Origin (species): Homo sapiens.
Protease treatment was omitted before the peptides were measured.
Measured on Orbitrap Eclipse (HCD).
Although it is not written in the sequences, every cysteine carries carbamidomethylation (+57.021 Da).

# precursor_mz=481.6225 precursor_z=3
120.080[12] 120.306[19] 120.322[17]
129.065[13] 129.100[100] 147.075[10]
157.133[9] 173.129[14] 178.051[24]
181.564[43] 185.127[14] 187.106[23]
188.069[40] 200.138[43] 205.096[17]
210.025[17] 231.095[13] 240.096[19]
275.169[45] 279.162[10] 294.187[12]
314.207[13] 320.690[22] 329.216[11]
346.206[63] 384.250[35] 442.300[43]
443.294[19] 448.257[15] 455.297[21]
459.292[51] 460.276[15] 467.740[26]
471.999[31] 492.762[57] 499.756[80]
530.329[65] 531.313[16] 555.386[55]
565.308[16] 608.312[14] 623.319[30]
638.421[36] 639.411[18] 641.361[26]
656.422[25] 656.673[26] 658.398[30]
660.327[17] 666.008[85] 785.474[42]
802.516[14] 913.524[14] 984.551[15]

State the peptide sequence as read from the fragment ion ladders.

The precursor sits at m/z 481.6225 with charge 3+, so the neutral mass is 1441.846 Da.

From the C-terminus, the y series, with water plus one proton (19.018) as its origin:
y? 147.075: +128.057 = possibly Q, or A + G
y? 275.169: +128.094 = K
y? 346.206: +71.037 = A
y? 459.292: +113.086 = L/I
y? 530.329: +71.037 = A
y? 658.398: +128.069 = Q
What remains between the final y ion and the whole peptide (MH+)? 784.45 = an unassigned stretch

b series read N-terminus first; origin at a proton (1.007):
b? 329.216: +328.209 = an unassigned stretch
b? 442.300: +113.084 = L/I
b? 555.386: +113.086 = L/I
b? 656.422: +101.036 = T
b? 785.474: +129.052 = E
b? 913.524: +128.050 = Q

The steps fix [gap 328.209]LLTEQALAK[gap 128.057], where a mass stands for residues that they leave open. Read L as L or I.

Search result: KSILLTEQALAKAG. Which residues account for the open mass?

328.209 Da is KSI, whose residues add up to 328.211.
128.057 Da is AG, whose residues add up to 128.059.
Calculated mass 1441.850 Da; observed 1441.846 Da.

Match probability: 99%
Peak labels: 129.065 y2-H2O+, 147.075 y2+, 275.169 y3+, 314.207 internal SIL, 329.216 b3+, 346.206 y4+, 442.300 b4+, 448.257 b8-H2O++, 459.292 y5+, 492.762 y10-NH3++, 530.329 y6+, 555.386 b5+, 638.421 b6-H2O+, 639.411 b6-NH3+, 641.361 y7-NH3+, 656.422 b6+, 658.398 y7+, 785.474 b7+, 913.524 b8+, 984.551 y10-NH3+